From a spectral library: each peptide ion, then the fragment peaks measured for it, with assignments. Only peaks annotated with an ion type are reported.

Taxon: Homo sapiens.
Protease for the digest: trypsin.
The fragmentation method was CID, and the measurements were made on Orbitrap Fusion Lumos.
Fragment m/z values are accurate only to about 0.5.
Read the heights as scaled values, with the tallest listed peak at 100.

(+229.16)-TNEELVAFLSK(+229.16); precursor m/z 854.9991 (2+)
376.37; 47 (y(1)) | 447.39; 13 (y(6)++) | 463.35; 51 (y(2)) | 574.43; 25 (b(3))
576.38; 41 (y(3)) | 703.42; 50 (b(4)) | 706.54; 19 (y(4)-NH3) | 723.55; 51 (y(4))
794.56; 100 (y(5)) | 816.52; 83 (b(5)) | 846.04; 57 (precursor-H2O++) | 893.65; 58 (y(6))
915.59; 88 (b(6)) | 986.66; 71 (b(7)) | 1006.79; 49 (y(7)) | 1133.63; 44 (b(8))
1135.83; 29 (y(8)) | 1246.84; 40 (b(9)) | 1333.77; 41 (b(10)) | 1378.87; 14 (y(10))
How sure: confident